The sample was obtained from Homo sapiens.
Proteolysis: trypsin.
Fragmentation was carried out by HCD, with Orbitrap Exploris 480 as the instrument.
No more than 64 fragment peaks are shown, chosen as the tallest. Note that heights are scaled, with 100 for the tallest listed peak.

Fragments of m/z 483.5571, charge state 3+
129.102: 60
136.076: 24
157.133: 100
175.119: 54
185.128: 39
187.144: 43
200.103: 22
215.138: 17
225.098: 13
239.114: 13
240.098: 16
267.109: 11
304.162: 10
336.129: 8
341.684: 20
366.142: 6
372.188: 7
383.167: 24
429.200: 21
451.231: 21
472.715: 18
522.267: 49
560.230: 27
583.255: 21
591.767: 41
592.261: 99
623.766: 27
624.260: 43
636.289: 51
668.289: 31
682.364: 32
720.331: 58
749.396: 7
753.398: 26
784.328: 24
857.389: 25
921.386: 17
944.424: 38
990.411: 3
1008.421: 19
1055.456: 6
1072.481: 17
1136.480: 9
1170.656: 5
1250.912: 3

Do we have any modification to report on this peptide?
Yes, the peptide is modified: oxidation on M7.

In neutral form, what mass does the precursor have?
Neutral mass: 1447.649 Da; formula: (m/z − 1.00728) × 3.

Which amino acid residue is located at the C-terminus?
Arginine [R].

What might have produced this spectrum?
LAQQSHM[Oxidation]DAFER
Est. probability: 99%

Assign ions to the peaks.
157.133 = a2, 175.119 = y1, 185.128 = b2, 304.162 = y2, 451.231 = y3, 522.267 = y4, 560.230 = y9-NH3²⁺, 623.766 = y10-H2O²⁺, 624.260 = y10-NH3²⁺, 636.289 = y11-CH4SO²⁺, 668.289 = y11²⁺, 720.331 = y6-CH4SO, 784.328 = y6, 857.389 = y7-CH4SO, 921.386 = y7, 944.424 = y8-CH4SO, 990.411 = y8-H2O, 1008.421 = y8, 1072.481 = y9-CH4SO, 1136.480 = y9

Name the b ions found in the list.
b2.

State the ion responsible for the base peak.
m/z 157.133 is assigned as a2, that is, the first 2 residues (LA), charge 1+, minus CO.

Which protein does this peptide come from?
DNA-directed DNA/RNA polymerase mu (POLM, Q9NP87), residues 376 to 387.